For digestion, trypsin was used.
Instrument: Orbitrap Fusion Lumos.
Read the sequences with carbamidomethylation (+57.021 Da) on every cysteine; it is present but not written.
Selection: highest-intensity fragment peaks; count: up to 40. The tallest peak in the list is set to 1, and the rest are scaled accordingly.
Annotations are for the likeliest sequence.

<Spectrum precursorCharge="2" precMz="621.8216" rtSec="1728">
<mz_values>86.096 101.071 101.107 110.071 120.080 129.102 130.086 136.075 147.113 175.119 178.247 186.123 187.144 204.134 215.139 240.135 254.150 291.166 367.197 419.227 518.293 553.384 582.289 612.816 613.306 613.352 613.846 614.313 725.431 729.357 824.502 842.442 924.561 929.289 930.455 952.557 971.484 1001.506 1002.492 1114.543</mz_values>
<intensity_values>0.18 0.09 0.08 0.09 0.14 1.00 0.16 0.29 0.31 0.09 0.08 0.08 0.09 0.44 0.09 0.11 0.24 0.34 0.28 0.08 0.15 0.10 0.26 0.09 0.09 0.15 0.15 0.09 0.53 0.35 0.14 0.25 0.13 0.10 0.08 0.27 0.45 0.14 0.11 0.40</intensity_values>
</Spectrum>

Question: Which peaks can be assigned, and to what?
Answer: y1 +K at 147.113; y2 +G at 204.134; y3 +Y at 367.197; y5 +SQ at 582.289; y6 +F at 729.357; y7 +I at 842.442; y8 +E at 971.484; y9 +E[Methyl] at 1114.543; y1-H2O at 129.102; y1-NH3 at 130.086; y2-H2O at 186.123; b2-H2O at 254.150; a1 at 101.107; parent-H2O^2 at 612.816; parent-NH3^2 at 613.306; immonium L/I at 86.096; immonium Q at 101.071; immonium F at 120.080; immonium Y at 136.075

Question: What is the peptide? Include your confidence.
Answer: KE[Methyl]EIFSQYGK
Assignment confidence: 85%
Other candidates: anything else (15%)

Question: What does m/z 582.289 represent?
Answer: mz=582.289; ion=y5; description=the last 5 residues (SQYGK), charge 1+

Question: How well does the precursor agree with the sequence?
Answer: The mass error is -0.4 ppm, as the calculated m/z is 621.8219.

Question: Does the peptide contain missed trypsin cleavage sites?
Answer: 1: after K1.